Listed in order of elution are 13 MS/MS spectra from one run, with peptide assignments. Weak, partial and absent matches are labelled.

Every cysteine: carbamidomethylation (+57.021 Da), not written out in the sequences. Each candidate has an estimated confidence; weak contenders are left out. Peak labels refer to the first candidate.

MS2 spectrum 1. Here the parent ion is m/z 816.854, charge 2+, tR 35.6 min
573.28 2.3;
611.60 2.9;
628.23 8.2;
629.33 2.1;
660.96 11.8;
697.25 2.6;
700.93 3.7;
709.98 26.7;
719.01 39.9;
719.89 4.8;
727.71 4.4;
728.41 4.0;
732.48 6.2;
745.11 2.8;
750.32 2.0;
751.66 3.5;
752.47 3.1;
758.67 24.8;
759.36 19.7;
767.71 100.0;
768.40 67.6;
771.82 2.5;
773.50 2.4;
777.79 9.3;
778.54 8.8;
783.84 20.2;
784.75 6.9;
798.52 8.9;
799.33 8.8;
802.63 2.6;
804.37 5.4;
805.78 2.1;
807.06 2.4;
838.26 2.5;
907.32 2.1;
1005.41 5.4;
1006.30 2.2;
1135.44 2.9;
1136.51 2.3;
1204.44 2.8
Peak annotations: 838.26 [y7]; 1005.41 [y8]; 709.98 [y12++]; 628.23 [b6]; 907.32 [y8-H3PO4]; 660.96 [y12-H3PO4++]; 697.25 [b7-H3PO4]; 1204.44 [b11-H3PO4]; 767.71 [parent-H3PO4++]; 629.33 [b6 13C]; 1006.30 [y8 13C]
Sequence: VDGKLDS(ph)PSRS(ph)PSK
Estimated probability: 0.55
Lower-ranked matches: VDGKLDS(ph)PS(ph)RSPSK - 0.20; VDGKLDS(ph)PSRSPS(ph)K - 0.10
The fragments leave the site open.
Protein match: Phospholipid transfer protein C2CD2L (C2cd2l, Q80X80)

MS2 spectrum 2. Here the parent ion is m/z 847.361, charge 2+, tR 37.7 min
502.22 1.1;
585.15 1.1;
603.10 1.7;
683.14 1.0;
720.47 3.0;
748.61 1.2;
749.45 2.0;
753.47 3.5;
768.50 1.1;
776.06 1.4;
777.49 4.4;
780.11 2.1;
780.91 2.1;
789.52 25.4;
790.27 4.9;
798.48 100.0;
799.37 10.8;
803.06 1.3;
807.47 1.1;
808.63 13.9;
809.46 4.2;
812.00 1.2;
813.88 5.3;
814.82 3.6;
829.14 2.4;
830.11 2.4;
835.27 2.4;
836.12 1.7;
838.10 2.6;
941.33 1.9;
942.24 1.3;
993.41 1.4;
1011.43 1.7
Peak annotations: -
Sequence: no peptide assigned

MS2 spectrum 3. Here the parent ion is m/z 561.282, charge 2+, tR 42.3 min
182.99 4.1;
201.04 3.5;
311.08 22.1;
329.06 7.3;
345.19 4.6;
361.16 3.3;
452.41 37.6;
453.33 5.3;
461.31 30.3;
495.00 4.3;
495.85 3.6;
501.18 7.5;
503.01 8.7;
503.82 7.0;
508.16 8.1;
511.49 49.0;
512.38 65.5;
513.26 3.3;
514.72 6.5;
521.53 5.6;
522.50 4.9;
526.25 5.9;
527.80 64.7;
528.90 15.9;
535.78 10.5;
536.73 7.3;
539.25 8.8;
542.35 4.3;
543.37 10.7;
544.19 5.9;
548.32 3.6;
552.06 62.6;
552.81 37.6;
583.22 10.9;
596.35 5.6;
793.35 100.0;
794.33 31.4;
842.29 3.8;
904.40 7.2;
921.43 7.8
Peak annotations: 345.19 [y3]; 526.25 [y4]; 583.22 [y5]; 793.35 [y7]; 921.43 [y8]; 461.31 [y8++]; 201.04 [b2]; 329.06 [b3]; 539.25 [b5]; 596.35 [b6]; 508.16 [y4-H2O]; 904.40 [y8-NH3]; 503.01 [y9-H2O++]; 182.99 [b2-H2O]; 311.08 [b3-H2O]; 512.38 [parent-H3PO4++]; 552.06 [parent-H2O++]; 794.33 [y7 13C]
Sequence: VTQPLGT(ph)PTK
Estimated probability: 0.98
Molecular formula: C46H81N12O18P | Residues whose order the peaks leave open: V1-T2, P4-L5, P8-K10

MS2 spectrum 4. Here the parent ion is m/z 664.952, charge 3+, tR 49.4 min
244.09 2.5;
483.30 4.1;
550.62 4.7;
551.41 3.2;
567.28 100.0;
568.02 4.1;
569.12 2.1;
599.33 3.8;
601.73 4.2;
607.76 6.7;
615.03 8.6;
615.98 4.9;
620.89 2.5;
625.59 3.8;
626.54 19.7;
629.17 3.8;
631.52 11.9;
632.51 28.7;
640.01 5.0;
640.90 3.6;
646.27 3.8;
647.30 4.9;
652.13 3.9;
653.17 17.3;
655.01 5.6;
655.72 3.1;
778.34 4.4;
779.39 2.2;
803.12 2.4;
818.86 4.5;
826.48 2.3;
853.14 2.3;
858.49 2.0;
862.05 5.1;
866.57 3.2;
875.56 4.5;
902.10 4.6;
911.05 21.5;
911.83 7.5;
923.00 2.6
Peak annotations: 244.09 [y2]; 615.03 [y5]; 778.34 [y6]; 911.05 [y15++]; 631.52 [y16+++]; 646.27 [b6]; 862.05 [y15-H3PO4++]; 826.48 [b15-H3PO4++]; 632.51 [parent-H3PO4+++]; 779.39 [y6 13C]
Sequence: TASETRS(ph)EGSEYEEIPK
Estimated probability: 0.50
Lower-ranked matches: TASETRSEGS(ph)EYEEIPK - 0.25; TAS(ph)ETRSEGSEYEEIPK - 0.05
The fragments leave the site open.

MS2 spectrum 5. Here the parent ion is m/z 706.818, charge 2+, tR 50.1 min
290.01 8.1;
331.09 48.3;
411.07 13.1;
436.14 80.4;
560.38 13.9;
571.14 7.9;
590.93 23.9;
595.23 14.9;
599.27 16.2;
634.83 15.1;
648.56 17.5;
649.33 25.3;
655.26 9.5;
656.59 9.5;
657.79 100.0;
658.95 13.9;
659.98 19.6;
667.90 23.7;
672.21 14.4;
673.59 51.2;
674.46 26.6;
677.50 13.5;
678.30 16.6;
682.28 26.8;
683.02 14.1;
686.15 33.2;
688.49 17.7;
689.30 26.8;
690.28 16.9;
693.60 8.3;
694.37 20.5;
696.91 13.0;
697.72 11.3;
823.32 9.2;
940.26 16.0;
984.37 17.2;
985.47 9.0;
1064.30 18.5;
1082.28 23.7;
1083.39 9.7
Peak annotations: 411.07 [y3]; 940.26 [y8]; 599.27 [y10++]; 634.83 [y11++]; 678.30 [y12++]; 560.38 [b6]; 673.59 [b7]; 655.26 [b7-H2O]; 984.37 [b10-H2O]; 657.79 [parent-H3PO4++]; 674.46 [b7 13C]
Sequence: GSAQESLDTIS(ph)PK
Estimated probability: 0.40
Lower-ranked matches: GSAQES(ph)LDTISPK - 0.40; GSAQESLDT(ph)ISPK - 0.15
The fragments leave the site open.
Protein match: Microtubule-associated protein 2 (Map2, P20357)

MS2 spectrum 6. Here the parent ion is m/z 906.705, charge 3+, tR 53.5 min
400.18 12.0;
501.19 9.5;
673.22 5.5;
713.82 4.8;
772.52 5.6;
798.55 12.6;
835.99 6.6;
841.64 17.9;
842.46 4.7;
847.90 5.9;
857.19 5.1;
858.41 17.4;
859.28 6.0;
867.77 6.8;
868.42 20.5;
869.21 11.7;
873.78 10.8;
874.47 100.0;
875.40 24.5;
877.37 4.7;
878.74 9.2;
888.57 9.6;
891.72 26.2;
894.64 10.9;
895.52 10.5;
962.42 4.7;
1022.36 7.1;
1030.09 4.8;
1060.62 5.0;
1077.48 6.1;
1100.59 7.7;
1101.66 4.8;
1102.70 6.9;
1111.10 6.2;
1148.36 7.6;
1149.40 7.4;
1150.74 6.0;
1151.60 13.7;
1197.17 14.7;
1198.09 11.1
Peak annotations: 400.18 [y3]; 501.19 [y4]; 962.42 [y8]; 1077.48 [y9]; 1197.17 [y21++]; 798.55 [y21+++]; 878.74 [b16++]; 772.52 [b15-H3PO4++]; 894.64 [b17-H3PO4++]; 1060.62 [b20-H3PO4++]; 1111.10 [b21-H3PO4++]; 874.47 [parent-H3PO4+++]
Sequence: SGT(ph)PPRPGS(ph)VTNMQADECTATPQR
Estimated probability: 0.30
Lower-ranked matches: S(ph)GT(ph)PPRPGSVTNMQADECTATPQR - 0.25; S(ph)GTPPRPGS(ph)VTNMQADECTATPQR - 0.15; SGT(ph)PPRPGSVT(ph)NMQADECTATPQR - 0.10
The fragments leave the site open.

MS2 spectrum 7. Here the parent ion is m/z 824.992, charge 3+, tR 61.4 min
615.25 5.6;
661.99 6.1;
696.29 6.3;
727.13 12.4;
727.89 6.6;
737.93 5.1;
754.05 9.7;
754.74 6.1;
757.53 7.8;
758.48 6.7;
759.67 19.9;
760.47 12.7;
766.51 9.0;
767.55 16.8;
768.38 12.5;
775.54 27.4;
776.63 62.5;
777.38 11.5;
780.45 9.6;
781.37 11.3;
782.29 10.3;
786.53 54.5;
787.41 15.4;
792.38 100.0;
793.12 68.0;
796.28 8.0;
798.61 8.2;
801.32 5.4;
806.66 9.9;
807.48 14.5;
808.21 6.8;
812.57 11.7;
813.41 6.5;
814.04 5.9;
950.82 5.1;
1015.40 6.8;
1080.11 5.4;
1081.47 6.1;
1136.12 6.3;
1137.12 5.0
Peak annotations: 796.28 [y6]; 661.99 [b11++]; 696.29 [b12-H3PO4++]; 781.37 [y13-H3PO4++ or y19-H2O+++]; 792.38 [parent-H3PO4+++]
Sequence: IAELEEERS(ph)QGS(ph)TSNSDWM(ox)K
Estimated probability: 0.20
Lower-ranked matches: IAELEEERS(ph)QGSTSNS(ph)DWM(ox)K - 0.10; IAELEEERS(ph)QGSTS(ph)NSDWM(ox)K - 0.10; IAELEEERSQGS(ph)TS(ph)NSDWM(ox)K - 0.10
The fragments leave the site open.

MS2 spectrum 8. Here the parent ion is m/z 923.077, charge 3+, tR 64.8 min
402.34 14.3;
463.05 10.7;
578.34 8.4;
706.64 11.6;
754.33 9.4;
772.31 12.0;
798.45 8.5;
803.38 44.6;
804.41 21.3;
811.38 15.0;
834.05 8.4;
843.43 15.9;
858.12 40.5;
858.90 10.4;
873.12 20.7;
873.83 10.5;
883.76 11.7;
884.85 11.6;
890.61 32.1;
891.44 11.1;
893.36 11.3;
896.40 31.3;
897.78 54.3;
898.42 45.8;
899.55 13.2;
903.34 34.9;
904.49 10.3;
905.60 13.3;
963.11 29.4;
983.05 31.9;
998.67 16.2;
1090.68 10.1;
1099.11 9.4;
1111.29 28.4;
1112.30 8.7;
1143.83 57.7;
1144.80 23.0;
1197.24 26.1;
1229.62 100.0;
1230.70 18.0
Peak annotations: 578.34 [y4]; 803.38 [y6]; 402.34 [y6++]; 963.11 [y17++]; 998.67 [y18++]; 1090.68 [y20++]; 772.31 [b7]; 843.43 [b8]; 983.05 [b19++]; 898.42 [y7-H2O]; 754.33 [b7-H2O]; 890.61 [parent-H3PO4+++]; 804.41 [y6 13C]; 899.55 [y7-H2O 13C]
Sequence: EAEEELAASGGQS(ph)PTGEQIPQFQQR
Estimated probability: 0.85
Molecular formula: C112H176N33O47P | Protein match: Microtubule-actin cross-linking factor 1, isoforms 6/7 (Macf1, Q69ZZ9) | Residues whose order the peaks leave open: E1-E5, L6-A7, S9-I19, P20-Q21, F22-R25

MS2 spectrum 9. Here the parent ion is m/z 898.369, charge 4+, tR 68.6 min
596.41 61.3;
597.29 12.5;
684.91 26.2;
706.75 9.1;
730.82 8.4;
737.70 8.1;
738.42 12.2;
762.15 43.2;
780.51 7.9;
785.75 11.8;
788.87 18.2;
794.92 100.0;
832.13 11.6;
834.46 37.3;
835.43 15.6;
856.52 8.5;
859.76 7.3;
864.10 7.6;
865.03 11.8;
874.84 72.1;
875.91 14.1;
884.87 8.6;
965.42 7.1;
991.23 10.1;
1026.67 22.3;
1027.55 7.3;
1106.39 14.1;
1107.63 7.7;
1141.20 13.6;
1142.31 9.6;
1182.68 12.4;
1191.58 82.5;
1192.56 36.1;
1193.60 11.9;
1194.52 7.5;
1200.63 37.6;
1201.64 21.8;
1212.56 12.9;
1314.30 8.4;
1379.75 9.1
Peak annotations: 834.46 [y7]; 965.42 [y8]; 1191.58 [y10]; 596.41 [y10++]; 1379.75 [y12]; 991.23 [b19++]; 1026.67 [b20++]; 1106.39 [b21++]; 1200.63 [b23++]; 859.76 [y24-H3PO4+++]; 1141.20 [b22-H2O++]; 1192.56 [y10 13C]
Sequence: GPSSQEDESGGLEDS(ph)PDRGACSTPEMPQFESVK
Estimated probability: 0.35
Lower-ranked matches: GPSS(ph)QEDESGGLEDSPDRGACSTPEMPQFESVK - 0.10; GPS(ph)SQEDESGGLEDSPDRGACSTPEMPQFESVK - 0.10; GPSSQEDES(ph)GGLEDSPDRGACSTPEMPQFESVK - 0.05
The fragments leave the site open.

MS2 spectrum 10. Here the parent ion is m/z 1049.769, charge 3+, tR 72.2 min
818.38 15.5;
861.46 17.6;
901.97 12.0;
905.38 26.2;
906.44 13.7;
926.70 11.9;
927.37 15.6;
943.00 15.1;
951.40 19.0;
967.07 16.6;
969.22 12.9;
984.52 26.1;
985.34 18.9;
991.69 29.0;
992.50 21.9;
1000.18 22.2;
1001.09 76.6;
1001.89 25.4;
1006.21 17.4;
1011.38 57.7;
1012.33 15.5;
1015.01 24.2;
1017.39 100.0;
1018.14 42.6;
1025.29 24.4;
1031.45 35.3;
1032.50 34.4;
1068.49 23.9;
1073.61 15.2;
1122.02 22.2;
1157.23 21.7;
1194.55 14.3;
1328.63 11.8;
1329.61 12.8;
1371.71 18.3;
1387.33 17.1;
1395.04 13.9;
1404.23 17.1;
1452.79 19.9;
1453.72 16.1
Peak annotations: 818.38 [y7]; 905.38 [y8]; 1068.49 [y9]; 1328.63 [y11]; 969.22 [y24+++]; 1122.02 [b18++]; 1387.33 [b23++]; 1452.79 [b24++]; 861.46 [b15-H3PO4++]; 967.07 [b16-H2O++]; 991.69 [b17-H3PO4++]; 1031.45 [b17-H2O++]; 927.37 [b8-NH3 or b16-H3PO4++]; 1017.39 [parent-H3PO4+++]; 906.44 [y8 13C]
Sequence: LEETEVRSVAS(ph)NQS(ph)EMEYSSLQDMPK
Estimated probability: 0.30
Lower-ranked matches: LEETEVRS(ph)VAS(ph)NQSEMEYSSLQDMPK - 0.15; LEETEVRS(ph)VASNQS(ph)EMEYSSLQDMPK - 0.15; LEET(ph)EVRS(ph)VASNQSEMEYSSLQDMPK - 0.10
The fragments leave the site open.

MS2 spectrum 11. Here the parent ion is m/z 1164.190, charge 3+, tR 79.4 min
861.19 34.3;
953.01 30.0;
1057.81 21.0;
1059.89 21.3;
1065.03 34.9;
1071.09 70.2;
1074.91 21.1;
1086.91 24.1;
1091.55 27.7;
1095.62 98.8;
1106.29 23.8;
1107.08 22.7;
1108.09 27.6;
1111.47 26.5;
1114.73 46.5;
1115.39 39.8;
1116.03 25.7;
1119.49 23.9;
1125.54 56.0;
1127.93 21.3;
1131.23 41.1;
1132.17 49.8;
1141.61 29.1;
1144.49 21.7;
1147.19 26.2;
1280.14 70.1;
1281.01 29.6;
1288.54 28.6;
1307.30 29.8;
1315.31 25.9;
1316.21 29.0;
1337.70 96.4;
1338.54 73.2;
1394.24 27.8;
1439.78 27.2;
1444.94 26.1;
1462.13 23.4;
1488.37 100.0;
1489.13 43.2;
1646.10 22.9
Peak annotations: 861.19 [y7]; 1307.30 [y11]; 953.01 [y17++]; 1280.14 [y24++]; 1337.70 [y25++]; 1444.94 [y27++]; 1488.37 [y28++]; 1288.54 [y25-H3PO4++]; 1394.24 [y12 or y26++]; 1646.10 [y31++ or y32-H3PO4++]; 1131.23 [parent-H3PO4+++]
Sequence: TVTDVSTIDGNAAELVSGRPLSDTTEPS(ph)S(ph)PEGK
Estimated probability: 0.50
Lower-ranked matches: TVTDVSTIDGNAAELVS(ph)GRPLSDTTEPSS(ph)PEGK - 0.10; TVTDVSTIDGNAAELVSGRPLSDTT(ph)EPSS(ph)PEGK - 0.05
The fragments leave the site open.

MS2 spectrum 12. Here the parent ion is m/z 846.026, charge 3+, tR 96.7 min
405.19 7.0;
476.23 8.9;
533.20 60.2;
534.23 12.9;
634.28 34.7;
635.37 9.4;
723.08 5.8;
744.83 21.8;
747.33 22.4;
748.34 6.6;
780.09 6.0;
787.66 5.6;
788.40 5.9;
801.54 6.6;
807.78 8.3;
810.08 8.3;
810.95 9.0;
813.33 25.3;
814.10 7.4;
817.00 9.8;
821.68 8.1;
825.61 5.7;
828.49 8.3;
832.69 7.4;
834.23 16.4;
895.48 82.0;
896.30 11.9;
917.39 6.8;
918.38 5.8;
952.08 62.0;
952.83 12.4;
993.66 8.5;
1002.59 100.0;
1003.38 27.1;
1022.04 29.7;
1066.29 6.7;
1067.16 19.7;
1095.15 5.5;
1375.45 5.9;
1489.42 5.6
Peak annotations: 405.19 [y3]; 476.23 [y4]; 533.20 [y5]; 634.28 [y6]; 747.33 [y7]; 917.39 [y9]; 723.08 [b6]; 780.09 [b7]; 1375.45 [b12]; 744.83 [b13++]; 810.08 [b14++]; 895.48 [b16++]; 952.08 [b17++]; 1002.59 [b18++]; 1066.29 [b20++]; 828.49 [y8-H2O]; 801.54 [b14-H2O++]; 993.66 [b18-H2O++]; 1022.04 [b19-H2O++]; 813.33 [parent-H3PO4+++]; 534.23 [y5 13C]; 635.37 [y6 13C]; 748.34 [y7 13C]
Sequence: YVEDTDGSS(ph)PEDLMAVLTGAEEK
Estimated probability: 0.65
Lower-ranked matches: YVEDTDGS(ph)SPEDLMAVLTGAEEK - 0.20
The fragments leave the site open.
Protein match: Reticulon-3 (Rtn3, Q9ES97)

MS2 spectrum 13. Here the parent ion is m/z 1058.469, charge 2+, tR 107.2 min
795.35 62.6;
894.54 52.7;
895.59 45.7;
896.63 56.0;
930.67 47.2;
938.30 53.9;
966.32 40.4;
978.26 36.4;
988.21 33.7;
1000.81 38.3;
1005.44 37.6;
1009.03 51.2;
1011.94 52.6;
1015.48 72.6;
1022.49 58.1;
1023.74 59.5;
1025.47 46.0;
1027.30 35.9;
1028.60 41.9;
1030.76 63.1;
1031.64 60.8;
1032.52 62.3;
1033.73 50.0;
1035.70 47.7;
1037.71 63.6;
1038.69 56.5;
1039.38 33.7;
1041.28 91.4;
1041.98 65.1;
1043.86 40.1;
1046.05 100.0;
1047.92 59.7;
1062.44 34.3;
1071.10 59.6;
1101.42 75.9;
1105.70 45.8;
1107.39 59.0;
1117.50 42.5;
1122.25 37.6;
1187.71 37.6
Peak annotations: 795.35 [y6]; 894.54 [y7]
Sequence: ASS(ph)PDDDVQQVVFDLICK
Estimated probability: 0.75
Lower-ranked matches: AS(ph)SPDDDVQQVVFDLICK - 0.15
The fragments leave the site open.
Protein match: Protein DOP1A (Dop1a, Q8BL99)

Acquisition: Sampled organism(s): Mus musculus. Sample details: material: hippocampus; time: 9 months of age; extract: TiO2-enriched phosphopeptides. Proteolytic enzyme: trypsin. The spectra come from LTQ Orbitrap Elite, and fragmentation was by CID. MS2 resolution: low (0.5 m/z tolerance).